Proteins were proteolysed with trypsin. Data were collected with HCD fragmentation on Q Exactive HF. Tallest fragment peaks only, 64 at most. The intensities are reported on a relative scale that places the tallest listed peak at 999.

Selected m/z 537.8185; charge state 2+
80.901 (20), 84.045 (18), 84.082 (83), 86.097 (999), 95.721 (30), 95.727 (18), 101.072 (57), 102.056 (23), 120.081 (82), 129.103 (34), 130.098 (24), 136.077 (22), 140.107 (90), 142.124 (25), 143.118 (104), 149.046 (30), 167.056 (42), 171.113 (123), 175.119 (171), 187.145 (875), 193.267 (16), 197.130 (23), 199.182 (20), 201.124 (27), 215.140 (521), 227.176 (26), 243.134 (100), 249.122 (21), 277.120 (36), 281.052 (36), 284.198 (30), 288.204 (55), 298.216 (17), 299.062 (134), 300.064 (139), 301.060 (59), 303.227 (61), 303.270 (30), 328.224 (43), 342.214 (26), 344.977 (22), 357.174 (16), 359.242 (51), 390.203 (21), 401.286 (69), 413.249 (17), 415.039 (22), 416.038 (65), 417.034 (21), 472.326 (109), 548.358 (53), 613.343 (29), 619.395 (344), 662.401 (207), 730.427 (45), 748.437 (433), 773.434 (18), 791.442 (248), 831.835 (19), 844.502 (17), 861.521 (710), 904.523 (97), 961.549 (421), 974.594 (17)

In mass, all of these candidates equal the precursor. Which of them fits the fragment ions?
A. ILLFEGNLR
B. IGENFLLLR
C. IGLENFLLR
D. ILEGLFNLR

Pick C, IGLENFLLR.

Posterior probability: 99%
Matched peaks: {"84.045": "imm E-H2O", "86.097": "imm L/I", "102.056": "imm E", "120.081": "imm F", "143.118": "a2", "171.113": "b2", "175.119": "y1", "284.198": "b3", "288.204": "y2", "401.286": "y3", "548.358": "y4", "662.401": "y5", "773.434": "y6-H2O", "791.442": "y6", "904.523": "y7", "961.549": "y8"}